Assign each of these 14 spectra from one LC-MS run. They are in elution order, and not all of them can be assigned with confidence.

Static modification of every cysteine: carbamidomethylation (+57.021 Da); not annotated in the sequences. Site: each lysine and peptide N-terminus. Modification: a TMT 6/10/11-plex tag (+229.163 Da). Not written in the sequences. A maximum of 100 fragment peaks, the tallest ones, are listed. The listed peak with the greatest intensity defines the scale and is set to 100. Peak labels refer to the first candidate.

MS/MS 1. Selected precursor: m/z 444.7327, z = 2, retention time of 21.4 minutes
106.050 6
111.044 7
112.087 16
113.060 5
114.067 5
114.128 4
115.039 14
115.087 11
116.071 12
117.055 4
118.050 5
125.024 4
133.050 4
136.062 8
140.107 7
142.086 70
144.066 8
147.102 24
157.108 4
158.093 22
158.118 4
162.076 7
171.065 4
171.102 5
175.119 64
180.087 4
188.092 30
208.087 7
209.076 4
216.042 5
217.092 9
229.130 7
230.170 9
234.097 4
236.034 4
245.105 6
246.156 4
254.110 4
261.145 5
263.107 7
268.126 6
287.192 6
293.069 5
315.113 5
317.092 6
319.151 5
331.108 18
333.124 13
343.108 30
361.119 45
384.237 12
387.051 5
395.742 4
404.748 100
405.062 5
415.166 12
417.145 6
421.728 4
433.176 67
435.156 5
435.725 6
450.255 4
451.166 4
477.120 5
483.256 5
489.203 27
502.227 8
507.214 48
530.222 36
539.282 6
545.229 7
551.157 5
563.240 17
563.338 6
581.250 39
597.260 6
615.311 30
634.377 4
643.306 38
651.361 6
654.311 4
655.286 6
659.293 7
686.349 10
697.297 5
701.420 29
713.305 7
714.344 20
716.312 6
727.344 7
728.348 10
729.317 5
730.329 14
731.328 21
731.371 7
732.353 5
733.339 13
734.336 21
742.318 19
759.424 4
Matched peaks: no ion series assigned
Possible sequences: unassigned

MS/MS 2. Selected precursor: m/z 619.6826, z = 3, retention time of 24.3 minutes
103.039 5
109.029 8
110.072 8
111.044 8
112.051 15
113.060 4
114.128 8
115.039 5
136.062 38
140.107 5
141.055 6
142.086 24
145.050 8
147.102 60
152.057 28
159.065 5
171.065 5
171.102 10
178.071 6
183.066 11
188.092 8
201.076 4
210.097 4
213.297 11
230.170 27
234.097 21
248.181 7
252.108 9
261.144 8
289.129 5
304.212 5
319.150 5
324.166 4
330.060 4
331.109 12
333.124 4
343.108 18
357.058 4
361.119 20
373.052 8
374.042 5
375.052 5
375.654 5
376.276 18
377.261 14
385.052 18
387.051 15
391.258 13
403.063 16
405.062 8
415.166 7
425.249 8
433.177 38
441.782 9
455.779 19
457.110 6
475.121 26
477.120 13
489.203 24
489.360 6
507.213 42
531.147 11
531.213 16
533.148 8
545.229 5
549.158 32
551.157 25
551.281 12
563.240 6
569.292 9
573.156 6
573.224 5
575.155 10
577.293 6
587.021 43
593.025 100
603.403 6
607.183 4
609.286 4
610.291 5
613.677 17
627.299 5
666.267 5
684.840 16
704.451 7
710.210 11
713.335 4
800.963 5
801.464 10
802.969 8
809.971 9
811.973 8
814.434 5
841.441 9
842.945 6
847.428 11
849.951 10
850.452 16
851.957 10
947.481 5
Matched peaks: 110.072 = immonium H, 230.170 = tag ion, 376.276 = y1, 391.258 = b3++, 455.779 = b4++, 489.360 = y2, 577.293 = b5++, 587.021 = precursor-H3PO4+++, 603.403 = y3, 613.677 = precursor-H2O+++, 627.299 = y8-NH3++, 684.840 = b7++, 704.451 = y4, 947.481 = y5
Possible sequences:
* KGHEY(ph)TNIK [90%]

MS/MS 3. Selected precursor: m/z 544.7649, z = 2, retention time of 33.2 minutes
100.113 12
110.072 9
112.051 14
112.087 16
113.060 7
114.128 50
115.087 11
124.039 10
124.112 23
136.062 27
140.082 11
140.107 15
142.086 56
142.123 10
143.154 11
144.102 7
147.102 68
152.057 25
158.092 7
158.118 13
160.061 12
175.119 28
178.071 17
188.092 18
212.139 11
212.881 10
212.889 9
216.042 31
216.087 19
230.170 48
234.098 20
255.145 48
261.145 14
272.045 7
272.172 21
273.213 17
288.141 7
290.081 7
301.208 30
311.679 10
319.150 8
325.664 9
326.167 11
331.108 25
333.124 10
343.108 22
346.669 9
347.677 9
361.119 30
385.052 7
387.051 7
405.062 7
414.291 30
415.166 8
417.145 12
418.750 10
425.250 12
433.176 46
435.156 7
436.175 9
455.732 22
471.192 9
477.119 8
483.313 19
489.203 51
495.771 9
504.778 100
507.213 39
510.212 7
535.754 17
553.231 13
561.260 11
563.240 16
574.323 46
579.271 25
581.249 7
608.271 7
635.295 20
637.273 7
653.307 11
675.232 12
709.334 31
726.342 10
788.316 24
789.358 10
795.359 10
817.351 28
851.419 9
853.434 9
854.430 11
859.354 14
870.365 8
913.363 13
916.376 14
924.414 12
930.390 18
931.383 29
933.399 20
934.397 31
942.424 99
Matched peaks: no ion series assigned
Possible sequences: unassigned

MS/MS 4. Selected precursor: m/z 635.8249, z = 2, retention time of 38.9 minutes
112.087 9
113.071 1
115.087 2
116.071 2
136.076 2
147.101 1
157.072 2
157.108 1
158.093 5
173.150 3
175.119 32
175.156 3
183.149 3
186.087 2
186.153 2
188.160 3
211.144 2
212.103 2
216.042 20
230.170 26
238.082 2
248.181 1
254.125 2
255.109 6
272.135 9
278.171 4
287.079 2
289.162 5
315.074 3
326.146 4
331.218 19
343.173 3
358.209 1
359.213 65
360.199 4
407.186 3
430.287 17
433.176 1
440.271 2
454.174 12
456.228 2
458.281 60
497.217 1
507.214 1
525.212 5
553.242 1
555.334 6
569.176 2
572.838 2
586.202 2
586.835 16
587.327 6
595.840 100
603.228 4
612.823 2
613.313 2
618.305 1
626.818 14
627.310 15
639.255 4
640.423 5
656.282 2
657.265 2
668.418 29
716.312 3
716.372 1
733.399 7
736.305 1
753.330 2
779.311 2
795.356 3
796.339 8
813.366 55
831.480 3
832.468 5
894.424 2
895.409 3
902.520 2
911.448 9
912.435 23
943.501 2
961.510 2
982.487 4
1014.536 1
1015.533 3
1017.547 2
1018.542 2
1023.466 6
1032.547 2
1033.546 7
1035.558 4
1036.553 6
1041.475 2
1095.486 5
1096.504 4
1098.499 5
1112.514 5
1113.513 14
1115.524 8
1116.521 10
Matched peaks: 112.087 = immonium R-NH3, 136.076 = immonium Y, 157.108 = y1-H2O, 158.093 = y1-NH3, 175.119 = y1, 183.149 = PI-CO internal, 186.087 = AN internal, 211.144 = PI internal, 216.042 = immonium Y(ph), 230.170 = tag ion, 272.135 = y2-NH3, 287.079 = Y(ph)A-CO internal, 289.162 = y2, 315.074 = Y(ph)A internal, 331.218 = a1, 343.173 = y3-NH3, 359.213 = b1, 360.199 = y3, 407.186 = y6++, 430.287 = a2, 440.271 = b2-H2O, 454.174 = PIY(ph) internal, 458.281 = b2, 525.212 = PIY(ph)A internal, 553.242 = VPIY(ph) internal, 555.334 = b3, 586.202 = y4-NH3, 586.835 = precursor-H3PO4++, 603.228 = y4, 626.818 = precursor-H2O++, 627.310 = precursor-NH3++, 639.255 = PIY(ph)AN internal, 640.423 = a4, 668.418 = b4, 716.312 = y5, 796.339 = y6-NH3, 813.366 = y6, 895.409 = y7-NH3, 911.448 = b5, 912.435 = y7, 982.487 = b6
Possible sequences:
* EVPIY(ph)ANR [99%]

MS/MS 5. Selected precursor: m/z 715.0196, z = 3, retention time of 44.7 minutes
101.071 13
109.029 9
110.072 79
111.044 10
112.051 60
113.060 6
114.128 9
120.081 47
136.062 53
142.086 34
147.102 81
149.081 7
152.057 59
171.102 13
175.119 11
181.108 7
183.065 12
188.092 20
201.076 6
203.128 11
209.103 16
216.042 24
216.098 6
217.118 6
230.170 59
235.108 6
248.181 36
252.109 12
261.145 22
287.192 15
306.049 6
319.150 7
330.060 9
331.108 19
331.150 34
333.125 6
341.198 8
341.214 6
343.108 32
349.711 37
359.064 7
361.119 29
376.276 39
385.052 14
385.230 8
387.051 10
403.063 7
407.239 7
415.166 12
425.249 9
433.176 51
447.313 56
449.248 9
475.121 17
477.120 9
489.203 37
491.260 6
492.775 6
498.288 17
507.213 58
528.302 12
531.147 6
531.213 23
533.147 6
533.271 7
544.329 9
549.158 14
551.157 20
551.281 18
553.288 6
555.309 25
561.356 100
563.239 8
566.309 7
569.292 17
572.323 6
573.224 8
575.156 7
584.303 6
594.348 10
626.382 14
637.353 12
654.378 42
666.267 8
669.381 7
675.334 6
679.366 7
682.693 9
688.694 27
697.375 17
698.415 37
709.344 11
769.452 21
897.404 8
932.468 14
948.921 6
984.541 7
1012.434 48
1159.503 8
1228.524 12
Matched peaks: 101.071 = immonium Q, 110.072 = immonium H, 120.081 = immonium F, 216.042 = immonium Y(ph), 230.170 = tag ion, 287.192 = b1, 341.198 = y4-NH3++, 349.711 = y4++, 376.276 = y1, 385.230 = y5++, 447.313 = y2, 492.775 = y7++, 498.288 = b3, 544.329 = y3-NH3, 555.309 = b4, 561.356 = y3, 566.309 = y8++, 626.382 = a5, 637.353 = b5-NH3, 654.378 = b5, 698.415 = y4, 709.344 = precursor-NH3+++, 769.452 = y5, 897.404 = b6, 984.541 = y7, 1012.434 = b7, 1159.503 = b8, 1228.524 = b9-H2O
Possible sequences:
* GPNGVY(ph)DFSQAHNAK [99%]

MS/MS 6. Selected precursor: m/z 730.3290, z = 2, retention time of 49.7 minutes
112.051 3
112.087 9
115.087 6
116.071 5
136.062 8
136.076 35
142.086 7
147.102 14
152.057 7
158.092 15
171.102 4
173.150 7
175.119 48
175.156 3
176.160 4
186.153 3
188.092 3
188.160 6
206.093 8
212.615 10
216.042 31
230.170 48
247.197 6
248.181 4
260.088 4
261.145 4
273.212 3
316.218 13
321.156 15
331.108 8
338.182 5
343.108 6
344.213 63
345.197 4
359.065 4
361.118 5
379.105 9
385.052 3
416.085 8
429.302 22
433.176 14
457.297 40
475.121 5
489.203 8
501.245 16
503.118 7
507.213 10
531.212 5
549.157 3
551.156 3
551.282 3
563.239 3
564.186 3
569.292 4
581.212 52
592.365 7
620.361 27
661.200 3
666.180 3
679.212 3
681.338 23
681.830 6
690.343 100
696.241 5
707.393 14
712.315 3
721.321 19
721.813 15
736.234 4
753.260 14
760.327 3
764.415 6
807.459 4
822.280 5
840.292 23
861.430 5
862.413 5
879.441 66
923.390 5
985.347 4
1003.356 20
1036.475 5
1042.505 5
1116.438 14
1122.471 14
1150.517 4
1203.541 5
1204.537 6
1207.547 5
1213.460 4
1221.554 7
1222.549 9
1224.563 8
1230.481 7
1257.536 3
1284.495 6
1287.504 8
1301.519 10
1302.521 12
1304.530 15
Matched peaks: 112.087 = immonium R-NH3, 136.076 = immonium Y, 158.092 = y1-NH3, 175.119 = y1, 216.042 = immonium Y(ph), 230.170 = tag ion, 260.088 = SGD internal, 316.218 = a1, 321.156 = y2-NH3, 338.182 = y2, 344.213 = b1, 359.065 = DY(ph) internal, 416.085 = GDY(ph) internal, 429.302 = a2, 457.297 = b2, 503.118 = SGDY(ph) internal, 564.186 = y3-NH3, 581.212 = y3, 592.365 = a3, 620.361 = b3, 679.212 = y4-NH3, 681.338 = precursor-H3PO4++, 696.241 = y4, 707.393 = b4, 721.321 = precursor-H2O++, 721.813 = precursor-NH3++, 736.234 = y5-NH3, 753.260 = y5, 764.415 = b5, 822.280 = y6-H2O, 840.292 = y6, 861.430 = b6-H2O, 862.413 = b6-NH3, 879.441 = b6, 985.347 = y7-H2O, 1003.356 = y7, 1116.438 = y8, 1122.471 = b7
Possible sequences:
* NLYSGDY(ph)YR [98%]

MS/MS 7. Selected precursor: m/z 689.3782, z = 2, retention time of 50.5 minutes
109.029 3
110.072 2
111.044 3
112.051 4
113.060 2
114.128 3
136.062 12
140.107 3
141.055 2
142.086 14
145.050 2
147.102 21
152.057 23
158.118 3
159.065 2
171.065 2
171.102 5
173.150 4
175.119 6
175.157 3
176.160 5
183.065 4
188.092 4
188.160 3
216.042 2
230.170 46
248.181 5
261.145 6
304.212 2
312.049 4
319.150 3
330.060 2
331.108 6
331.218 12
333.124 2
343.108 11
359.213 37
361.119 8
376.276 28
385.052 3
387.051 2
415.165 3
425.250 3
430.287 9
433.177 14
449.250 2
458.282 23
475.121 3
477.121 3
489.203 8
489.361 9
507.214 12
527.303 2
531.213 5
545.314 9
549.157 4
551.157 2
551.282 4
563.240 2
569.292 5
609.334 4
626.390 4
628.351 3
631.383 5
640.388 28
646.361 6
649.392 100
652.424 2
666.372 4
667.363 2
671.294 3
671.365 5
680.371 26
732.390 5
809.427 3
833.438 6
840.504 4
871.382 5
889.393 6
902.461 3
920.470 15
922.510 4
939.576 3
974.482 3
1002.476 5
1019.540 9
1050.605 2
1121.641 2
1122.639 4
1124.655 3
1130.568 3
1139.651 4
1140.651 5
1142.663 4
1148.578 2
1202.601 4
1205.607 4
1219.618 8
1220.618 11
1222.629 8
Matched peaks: 216.042 = immonium Y(ph), 230.170 = tag ion, 331.218 = a1, 359.213 = b1, 376.276 = y1, 430.287 = a2, 458.282 = b2, 489.361 = y2, 527.303 = b3-H2O, 545.314 = b3, 628.351 = b4-H2O, 640.388 = precursor-H3PO4++, 646.361 = b4, 680.371 = precursor-H2O++, 732.390 = y3, 833.438 = y4, 871.382 = b5-H2O, 889.393 = b5, 902.461 = y5-H2O, 920.470 = y5, 974.482 = a6, 1002.476 = b6, 1019.540 = y6
Possible sequences:
* EVSTY(ph)IK [99%]

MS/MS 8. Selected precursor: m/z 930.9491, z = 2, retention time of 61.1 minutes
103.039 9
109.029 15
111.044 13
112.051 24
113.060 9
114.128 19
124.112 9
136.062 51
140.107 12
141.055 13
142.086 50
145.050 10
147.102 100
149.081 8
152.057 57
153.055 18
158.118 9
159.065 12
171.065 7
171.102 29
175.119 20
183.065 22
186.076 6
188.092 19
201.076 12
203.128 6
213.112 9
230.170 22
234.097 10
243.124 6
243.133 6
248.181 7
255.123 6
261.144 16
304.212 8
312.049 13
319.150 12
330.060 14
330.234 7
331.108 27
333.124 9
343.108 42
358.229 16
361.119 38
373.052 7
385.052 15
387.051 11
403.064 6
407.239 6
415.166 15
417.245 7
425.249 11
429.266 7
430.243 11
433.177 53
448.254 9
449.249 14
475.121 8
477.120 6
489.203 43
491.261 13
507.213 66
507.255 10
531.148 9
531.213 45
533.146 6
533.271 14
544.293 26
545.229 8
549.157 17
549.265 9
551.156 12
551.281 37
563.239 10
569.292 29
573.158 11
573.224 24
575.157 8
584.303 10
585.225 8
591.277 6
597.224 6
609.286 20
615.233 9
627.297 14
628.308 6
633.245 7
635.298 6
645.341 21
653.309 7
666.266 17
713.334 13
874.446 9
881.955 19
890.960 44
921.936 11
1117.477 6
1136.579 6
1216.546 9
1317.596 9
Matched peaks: 175.119 = y1, 230.170 = tag ion, 330.234 = a1, 358.229 = b1, 417.245 = y3, 429.266 = b2, 544.293 = b3, 628.308 = b4-NH3, 645.341 = b4, 874.446 = b6, 881.955 = precursor-H3PO4++, 921.936 = precursor-H2O++, 1117.477 = b7, 1216.546 = b8, 1317.596 = y10
Possible sequences:
* QADTTQY(ph)VPMLER [85%]

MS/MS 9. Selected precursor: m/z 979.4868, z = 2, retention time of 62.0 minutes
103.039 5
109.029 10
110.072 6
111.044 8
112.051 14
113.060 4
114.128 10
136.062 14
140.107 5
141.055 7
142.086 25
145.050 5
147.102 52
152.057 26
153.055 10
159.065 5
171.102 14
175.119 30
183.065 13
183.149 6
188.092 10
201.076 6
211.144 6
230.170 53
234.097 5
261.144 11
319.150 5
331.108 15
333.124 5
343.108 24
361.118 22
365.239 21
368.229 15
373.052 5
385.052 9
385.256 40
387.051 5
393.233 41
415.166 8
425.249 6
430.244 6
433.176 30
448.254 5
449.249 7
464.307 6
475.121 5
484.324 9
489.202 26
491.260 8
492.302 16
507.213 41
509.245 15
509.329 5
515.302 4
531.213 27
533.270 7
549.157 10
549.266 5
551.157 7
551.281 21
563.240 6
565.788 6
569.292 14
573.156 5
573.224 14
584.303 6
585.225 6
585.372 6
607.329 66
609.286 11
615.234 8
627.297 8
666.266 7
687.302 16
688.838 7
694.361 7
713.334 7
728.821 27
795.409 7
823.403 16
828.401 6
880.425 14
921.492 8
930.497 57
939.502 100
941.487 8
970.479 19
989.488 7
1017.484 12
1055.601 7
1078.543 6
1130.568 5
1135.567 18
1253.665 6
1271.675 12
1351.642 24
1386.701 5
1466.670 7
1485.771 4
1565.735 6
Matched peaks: 110.072 = immonium H, 175.119 = y1, 230.170 = tag ion, 365.239 = a1, 368.229 = y3-NH3, 385.256 = y3, 393.233 = b1, 464.307 = a2, 484.324 = y4, 492.302 = b2, 509.245 = b7++, 565.788 = b8++, 585.372 = y5, 607.329 = b3, 687.302 = b9++, 694.361 = b4, 728.821 = b10-H2O++, 795.409 = a5, 823.403 = b5, 828.401 = y6, 880.425 = b6, 930.497 = precursor-H3PO4++, 941.487 = y7, 970.479 = precursor-H2O++, 989.488 = a7, 1017.484 = b7, 1078.543 = y8, 1130.568 = b8, 1135.567 = y9, 1351.642 = y11, 1466.670 = y12, 1565.735 = y13
Possible sequences:
* YVDSEGHLY(ph)TVPIR [99%]

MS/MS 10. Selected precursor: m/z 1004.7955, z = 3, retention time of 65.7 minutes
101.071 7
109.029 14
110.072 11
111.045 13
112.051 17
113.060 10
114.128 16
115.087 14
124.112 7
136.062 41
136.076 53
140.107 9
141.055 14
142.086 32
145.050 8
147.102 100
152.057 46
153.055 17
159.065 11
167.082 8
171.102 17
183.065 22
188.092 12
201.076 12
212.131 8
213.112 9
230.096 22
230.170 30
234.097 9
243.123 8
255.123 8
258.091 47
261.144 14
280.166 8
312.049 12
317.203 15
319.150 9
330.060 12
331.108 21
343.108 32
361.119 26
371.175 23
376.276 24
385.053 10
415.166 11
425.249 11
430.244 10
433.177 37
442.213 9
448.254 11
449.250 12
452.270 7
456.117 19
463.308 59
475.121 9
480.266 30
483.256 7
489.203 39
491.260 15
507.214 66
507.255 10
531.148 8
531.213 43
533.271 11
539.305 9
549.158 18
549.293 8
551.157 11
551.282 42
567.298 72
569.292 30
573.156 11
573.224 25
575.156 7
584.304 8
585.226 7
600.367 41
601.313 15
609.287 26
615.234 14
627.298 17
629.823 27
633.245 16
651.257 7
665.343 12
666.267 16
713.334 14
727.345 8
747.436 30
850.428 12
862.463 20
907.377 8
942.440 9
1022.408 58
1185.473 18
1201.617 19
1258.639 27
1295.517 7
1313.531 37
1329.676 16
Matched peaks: 101.071 = immonium Q, 110.072 = immonium H, 136.076 = immonium Y, 230.170 = tag ion, 317.203 = b1, 371.175 = PCL internal, 376.276 = y1, 442.213 = PCLA internal, 452.270 = a2, 456.117 = PY(ph)D internal, 463.308 = y2, 480.266 = b2, 539.305 = a3, 549.293 = b3-H2O, 567.298 = b3, 600.367 = y3, 601.313 = y8++, 629.823 = y9++, 665.343 = y10++, 747.436 = y4, 850.428 = y13++, 862.463 = y5, 907.377 = b5, 1022.408 = b6, 1185.473 = b7, 1201.617 = y8, 1258.639 = y9, 1295.517 = b8-H2O, 1313.531 = b8, 1329.676 = y10
Possible sequences:
* SYSPY(ph)DYQPCLAGPNQDFHSK [98%]

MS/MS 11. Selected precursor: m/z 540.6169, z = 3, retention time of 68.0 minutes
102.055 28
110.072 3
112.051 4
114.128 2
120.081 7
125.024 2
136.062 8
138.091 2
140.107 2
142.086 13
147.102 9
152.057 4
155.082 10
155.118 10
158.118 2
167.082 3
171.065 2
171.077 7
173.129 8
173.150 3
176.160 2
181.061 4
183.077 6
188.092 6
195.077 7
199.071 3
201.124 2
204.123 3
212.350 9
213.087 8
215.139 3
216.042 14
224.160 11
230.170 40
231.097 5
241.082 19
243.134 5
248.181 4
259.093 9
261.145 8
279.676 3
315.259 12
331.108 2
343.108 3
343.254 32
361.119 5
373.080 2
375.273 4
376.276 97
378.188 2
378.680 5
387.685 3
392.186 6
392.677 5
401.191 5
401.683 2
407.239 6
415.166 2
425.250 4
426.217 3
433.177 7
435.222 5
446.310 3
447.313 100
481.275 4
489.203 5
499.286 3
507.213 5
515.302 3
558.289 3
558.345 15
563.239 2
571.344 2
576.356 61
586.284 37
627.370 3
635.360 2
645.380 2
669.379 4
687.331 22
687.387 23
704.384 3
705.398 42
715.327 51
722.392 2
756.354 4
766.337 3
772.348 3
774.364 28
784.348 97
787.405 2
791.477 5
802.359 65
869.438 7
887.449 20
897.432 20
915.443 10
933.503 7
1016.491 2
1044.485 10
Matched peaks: 102.055 = immonium E, 173.129 = SI-CO internal, 201.124 = SI internal, 215.139 = IE-CO internal, 216.042 = immonium Y(ph), 224.160 = y2++, 230.170 = tag ion, 231.097 = EE-CO internal, 241.082 = EE-H2O internal, 243.134 = IE internal, 259.093 = EE internal, 279.676 = y3-H2O++, 315.259 = a1, 343.254 = b1, 373.080 = Y(ph)E internal, 376.276 = y1, 447.313 = y2, 558.289 = a2, 558.345 = y3-H2O, 576.356 = y3, 586.284 = b2, 687.331 = a3, 687.387 = y4-H2O, 705.398 = y4, 715.327 = b3, 774.364 = a4, 784.348 = b4-H2O, 802.359 = b4, 887.449 = a5, 897.432 = b5-H2O, 915.443 = b5, 1016.491 = a6, 1044.485 = b6
Possible sequences:
* IY(ph)ESIEEAK [99%]

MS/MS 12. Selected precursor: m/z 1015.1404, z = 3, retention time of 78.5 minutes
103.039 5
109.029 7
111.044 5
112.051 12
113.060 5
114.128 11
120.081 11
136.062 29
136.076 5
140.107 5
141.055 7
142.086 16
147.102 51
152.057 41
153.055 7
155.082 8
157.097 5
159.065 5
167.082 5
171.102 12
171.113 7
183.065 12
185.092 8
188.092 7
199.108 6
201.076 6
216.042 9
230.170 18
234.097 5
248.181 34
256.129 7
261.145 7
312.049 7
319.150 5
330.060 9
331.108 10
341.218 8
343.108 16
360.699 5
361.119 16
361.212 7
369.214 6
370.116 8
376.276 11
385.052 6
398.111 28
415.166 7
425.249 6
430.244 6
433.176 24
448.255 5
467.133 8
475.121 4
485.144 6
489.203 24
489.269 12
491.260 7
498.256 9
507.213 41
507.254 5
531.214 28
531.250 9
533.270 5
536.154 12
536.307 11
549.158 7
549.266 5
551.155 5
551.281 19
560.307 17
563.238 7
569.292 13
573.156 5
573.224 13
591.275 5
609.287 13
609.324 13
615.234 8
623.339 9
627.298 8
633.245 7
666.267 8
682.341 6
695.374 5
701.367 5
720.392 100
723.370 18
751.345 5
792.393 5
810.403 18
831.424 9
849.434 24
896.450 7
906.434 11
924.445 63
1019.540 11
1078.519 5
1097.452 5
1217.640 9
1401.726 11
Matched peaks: 120.081 = immonium F, 136.076 = immonium Y, 216.042 = immonium Y(ph), 230.170 = tag ion, 256.129 = PTG internal, 360.699 = y4++, 361.212 = b1, 369.214 = PTGL internal, 376.276 = y1, 398.111 = PGY(ph) internal, 475.121 = GY(ph)SS internal, 485.144 = PGY(ph)S internal, 489.269 = b2, 498.256 = PTGLE internal, 536.307 = y2, 560.307 = b3, 609.324 = y9++, 623.339 = y3, 695.374 = a4, 701.367 = y11++, 720.392 = y4, 723.370 = b4, 792.393 = b5-H2O, 810.403 = b5, 831.424 = y5-H2O, 849.434 = y5, 896.450 = a6, 906.434 = b6-H2O, 924.445 = b6, 1019.540 = y7, 1078.519 = b8, 1217.640 = y9, 1401.726 = y11
Possible sequences:
* MQAYSNPGY(ph)SSFPSPTGLEPSCK [85%]
* MQAYSNPGYS(ph)SFPSPTGLEPSCK [10%]
* MQAYSNPGYSS(ph)FPSPTGLEPSCK [5%]
The doubt is over which residue is modified.

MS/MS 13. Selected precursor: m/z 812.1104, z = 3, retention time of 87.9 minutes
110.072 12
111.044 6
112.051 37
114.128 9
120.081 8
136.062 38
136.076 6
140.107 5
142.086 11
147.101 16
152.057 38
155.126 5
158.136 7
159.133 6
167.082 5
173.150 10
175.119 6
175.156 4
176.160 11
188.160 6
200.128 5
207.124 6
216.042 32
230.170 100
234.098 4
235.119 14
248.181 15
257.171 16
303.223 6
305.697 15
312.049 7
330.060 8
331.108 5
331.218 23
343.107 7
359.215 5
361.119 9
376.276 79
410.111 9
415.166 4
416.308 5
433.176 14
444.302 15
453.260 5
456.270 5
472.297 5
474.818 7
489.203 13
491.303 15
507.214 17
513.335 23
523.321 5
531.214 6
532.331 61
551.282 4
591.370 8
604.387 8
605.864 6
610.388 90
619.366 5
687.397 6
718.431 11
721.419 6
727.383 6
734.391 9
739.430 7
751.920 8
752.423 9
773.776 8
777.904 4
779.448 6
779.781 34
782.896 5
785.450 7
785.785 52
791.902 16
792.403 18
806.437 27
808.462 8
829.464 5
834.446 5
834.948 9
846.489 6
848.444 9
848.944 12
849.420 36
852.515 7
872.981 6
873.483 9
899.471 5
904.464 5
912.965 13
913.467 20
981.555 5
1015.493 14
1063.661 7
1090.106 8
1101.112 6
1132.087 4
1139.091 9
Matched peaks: 110.072 = immonium H, 120.081 = immonium F, 136.076 = immonium Y, 216.042 = immonium Y(ph), 230.170 = tag ion, 257.171 = y2++, 303.223 = a1, 305.697 = y3++, 331.218 = b1, 376.276 = y1, 416.308 = a2, 444.302 = b2, 474.818 = b4++, 513.335 = y2, 523.321 = b5-H2O++, 532.331 = b5++, 591.370 = b3, 605.864 = b6++, 610.388 = y3, 721.419 = y4-H2O, 727.383 = b7++, 739.430 = y4, 779.448 = precursor-H3PO4+++, 782.896 = b8-H2O++, 791.902 = b8++, 792.403 = b8++ isotope, 806.437 = precursor-NH3+++, 848.444 = b9++, 848.944 = b9++ isotope, 852.515 = y5, 912.965 = b10++, 913.467 = y10-H2O++, 981.555 = y6, 1063.661 = b5
Possible sequences:
* TIFKDFY(ph)ELEPHK [99%]

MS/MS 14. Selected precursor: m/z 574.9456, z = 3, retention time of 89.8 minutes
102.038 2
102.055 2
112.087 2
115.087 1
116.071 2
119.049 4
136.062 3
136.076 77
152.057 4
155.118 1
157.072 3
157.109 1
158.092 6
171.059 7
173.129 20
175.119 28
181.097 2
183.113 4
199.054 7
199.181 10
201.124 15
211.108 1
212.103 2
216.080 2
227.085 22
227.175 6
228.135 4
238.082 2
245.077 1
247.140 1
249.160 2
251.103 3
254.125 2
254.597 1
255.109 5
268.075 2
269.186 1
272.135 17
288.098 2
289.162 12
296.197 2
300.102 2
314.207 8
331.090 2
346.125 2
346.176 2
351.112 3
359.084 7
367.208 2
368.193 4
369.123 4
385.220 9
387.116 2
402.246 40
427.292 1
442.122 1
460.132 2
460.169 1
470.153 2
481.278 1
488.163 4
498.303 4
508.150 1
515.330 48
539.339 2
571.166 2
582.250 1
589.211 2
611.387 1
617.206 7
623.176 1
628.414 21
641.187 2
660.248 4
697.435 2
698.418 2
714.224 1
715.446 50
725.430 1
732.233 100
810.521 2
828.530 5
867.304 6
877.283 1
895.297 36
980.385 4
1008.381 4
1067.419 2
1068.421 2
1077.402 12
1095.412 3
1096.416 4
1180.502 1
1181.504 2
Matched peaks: no ion series assigned
Possible sequences: unidentified

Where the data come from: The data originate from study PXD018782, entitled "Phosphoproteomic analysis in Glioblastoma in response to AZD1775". Sample from Homo sapiens. Urea lysis, DTT/iodoacetamide, trypsin digestion, C18 desalting, TMT6/TMT10 (or TMT5) labelling; phosphotyrosine immunoprecipitation plus Fe-NTA spin column enrichment (supernatant kept); nanoLC on Agilent 1200 with Q Exactive/HF data-dependent acquisition. Sample details: strain: patient-derived xenograft line GBM22; material: glioblastoma xenograft tumour tissue; health: glioblastoma; method: TMT10plex labelling. Cleavage enzyme: trypsin. Spectra were acquired by HCD fragmentation.